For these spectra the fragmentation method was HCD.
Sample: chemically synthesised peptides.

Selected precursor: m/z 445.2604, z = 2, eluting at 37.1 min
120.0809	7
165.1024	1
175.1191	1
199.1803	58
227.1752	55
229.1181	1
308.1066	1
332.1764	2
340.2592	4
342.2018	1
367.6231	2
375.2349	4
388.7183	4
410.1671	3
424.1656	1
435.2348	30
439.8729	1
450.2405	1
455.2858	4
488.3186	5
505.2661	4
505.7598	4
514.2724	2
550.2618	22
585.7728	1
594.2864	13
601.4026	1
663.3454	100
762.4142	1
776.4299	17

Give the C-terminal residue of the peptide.
R, arginine.

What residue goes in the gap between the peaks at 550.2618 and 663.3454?
Here the gap is 113.0836, a match for leucine or isoleucine (L/I) with its residue mass of 113.0841.

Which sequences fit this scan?
ILLDPYR, 0.98

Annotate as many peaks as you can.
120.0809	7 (?)
165.1024	1 (?)
175.1191	1 (y1)
199.1803	58 (a2)
227.1752	55 (b2)
229.1181	1 (internal LD)
308.1066	1 (?)
332.1764	2 (y5^2)
340.2592	4 (b3)
342.2018	1 (internal LLD)
367.6231	2 (?)
375.2349	4 (?)
388.7183	4 (y6^2)
410.1671	3 (?)
424.1656	1 (?)
435.2348	30 (y3)
439.8729	1 (?)
450.2405	1 (?)
455.2858	4 (b4)
488.3186	5 (?)
505.2661	4 (?)
505.7598	4 (?)
514.2724	2 (?)
550.2618	22 (y4)
585.7728	1 (?)
594.2864	13 (?)
601.4026	1 (?)
663.3454	100 (y5)
762.4142	1 (?)
776.4299	17 (y6)

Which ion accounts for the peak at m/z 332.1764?
That peak, m/z 332.1764, is y5^2: the last 5 residues (LDPYR), charge 2+.

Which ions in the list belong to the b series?
b2, b3 and b4.

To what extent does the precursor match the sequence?
The theoretical value, m/z 445.2607, yields a relative error of -0.7 ppm.

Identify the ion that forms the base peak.
The signal at m/z 663.3454 is annotated y5: the last 5 residues (LDPYR), charge 1+.